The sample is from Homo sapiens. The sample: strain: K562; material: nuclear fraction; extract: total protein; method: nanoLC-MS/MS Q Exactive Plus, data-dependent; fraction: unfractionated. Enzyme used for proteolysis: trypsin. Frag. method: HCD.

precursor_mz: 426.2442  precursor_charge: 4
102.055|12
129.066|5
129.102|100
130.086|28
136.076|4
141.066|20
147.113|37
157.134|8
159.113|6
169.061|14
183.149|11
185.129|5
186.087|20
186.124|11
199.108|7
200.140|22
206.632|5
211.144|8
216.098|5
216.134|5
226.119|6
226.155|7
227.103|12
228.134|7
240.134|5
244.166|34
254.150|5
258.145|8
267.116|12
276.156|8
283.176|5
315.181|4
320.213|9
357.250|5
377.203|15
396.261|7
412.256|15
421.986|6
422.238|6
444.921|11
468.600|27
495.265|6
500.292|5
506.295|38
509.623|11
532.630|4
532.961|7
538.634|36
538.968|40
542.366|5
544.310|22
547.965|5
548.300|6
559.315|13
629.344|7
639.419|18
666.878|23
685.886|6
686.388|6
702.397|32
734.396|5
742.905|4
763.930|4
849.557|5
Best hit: ANLASKKDRIESLEK, secure, 99%
Modifications: none | Calculated monoisotopic mass: 1700.9421 Da | Mass error: +3.3 ppm | Share of listed intensity explained: 48% | Source protein: Cell division cycle 5-like protein (CDC5L, Q99459) | Position in protein: 680-694 | Precursor neutral mass: 1700.948 Da
Peaks accounted for: 147.113 [y1]; 276.156 [y2]; 495.265 [y8(2+)]; 559.315 [y9(2+)]; 666.878 [y11(2+)]; 444.921 [y11(3+)]; 702.397 [y12(2+)]; 468.600 [y12(3+)]; 506.295 [y13(3+)]; 544.310 [y14(3+)]; 186.087 [b2]; 129.102 [y1-H2O]; 130.086 [y1-NH3]; 258.145 [y2-H2O]; 169.061 [b2-NH3]; 421.986 [p-NH3(4+)]; 102.055 [Imm-E]; 422.238 [p-NH3(4+) iso1]
Looks chimeric with: TNKSPEAKPLPGKLPK (4+), giving 216.098 [b2]; 244.166 [y2]; 357.250 [y3]; 542.366 [y5]; 639.419 [y6]; 849.557 [y8]